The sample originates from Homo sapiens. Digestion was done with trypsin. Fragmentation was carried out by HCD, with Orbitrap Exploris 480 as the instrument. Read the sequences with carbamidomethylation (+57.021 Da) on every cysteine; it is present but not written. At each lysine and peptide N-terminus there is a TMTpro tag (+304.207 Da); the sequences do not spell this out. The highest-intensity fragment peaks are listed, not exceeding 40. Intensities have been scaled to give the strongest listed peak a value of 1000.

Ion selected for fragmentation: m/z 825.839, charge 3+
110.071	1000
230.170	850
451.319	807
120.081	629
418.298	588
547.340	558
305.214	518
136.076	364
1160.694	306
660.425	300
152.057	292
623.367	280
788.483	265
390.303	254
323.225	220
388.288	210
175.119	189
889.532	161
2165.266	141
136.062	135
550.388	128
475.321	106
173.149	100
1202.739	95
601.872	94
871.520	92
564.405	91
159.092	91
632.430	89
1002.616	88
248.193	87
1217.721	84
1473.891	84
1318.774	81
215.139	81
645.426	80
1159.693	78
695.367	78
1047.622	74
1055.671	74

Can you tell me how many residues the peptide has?
Number of residues: 14.

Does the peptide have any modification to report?
No, none to report.

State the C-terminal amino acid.
It is lysine (K).

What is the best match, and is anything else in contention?
1. IEIQTLTGLFKGDK: 0.99

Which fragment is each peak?
120.081 is immonium F, 215.139 is internal TL, 305.214 is cleaved tag, 390.303 is a1, 418.298 is b1, 451.319 is y1, 547.340 is b2, 601.872 is y5++, 623.367 is y3, 632.430 is a3, 660.425 is b3, 788.483 is b4, 871.520 is b5-H2O, 889.532 is b5, 1002.616 is b6, 1055.671 is y4, 1160.694 is b8, 1202.739 is y5, 1473.891 is y8

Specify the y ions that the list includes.
y1, y3, y4, y5 and y8.